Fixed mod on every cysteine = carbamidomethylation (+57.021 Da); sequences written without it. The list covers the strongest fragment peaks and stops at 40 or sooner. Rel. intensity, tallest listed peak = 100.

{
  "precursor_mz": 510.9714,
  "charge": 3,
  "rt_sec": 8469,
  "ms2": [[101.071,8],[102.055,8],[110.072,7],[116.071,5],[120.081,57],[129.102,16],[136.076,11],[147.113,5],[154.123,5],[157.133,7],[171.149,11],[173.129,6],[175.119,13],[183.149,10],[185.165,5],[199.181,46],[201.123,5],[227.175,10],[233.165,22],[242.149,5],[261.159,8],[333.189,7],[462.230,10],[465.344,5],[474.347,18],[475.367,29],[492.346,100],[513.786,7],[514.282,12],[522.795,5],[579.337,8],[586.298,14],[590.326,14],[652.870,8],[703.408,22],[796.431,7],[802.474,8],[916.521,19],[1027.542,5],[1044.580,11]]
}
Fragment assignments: y1 at 175.119, y3 at 333.189, y4 at 462.230, y5 at 590.326, y6 at 703.408, y7 at 802.474, y8 at 916.521, y9 at 1044.580, y9++ at 522.795, y10++ at 579.337, y11++ at 652.870, b2 at 227.175, y9-H2O++ at 513.786, y9-NH3++ at 514.282, a2 at 199.181, IF-CO internal at 233.165, LQ internal at 242.149, IF internal at 261.159, imm Q at 101.071, imm E at 102.055, imm F at 120.081
Candidate sequences: {"LIFLQNVIKEASR": "99%"}
Elemental formula: C70H119N19O19
Error: -0.4 ppm
Intensity explained: 53%
Bond coverage: 10 of 12
Protein: Integrator complex subunit 6 (INTS6, Q9UL03)
Residues: 845-857
Protein's organism: Homo sapiens
Neutral mass: 1529.892 Da

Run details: The sample derives from Homo sapiens. Sample details: material: peripheral blood mononuclear cells; treatment: inflammatory stimulation plus dexamethasone; extract: nuclear proteins; method: Q Exactive LC-MS/MS. Cleaved with trypsin. Ion dissociation was performed by HCD.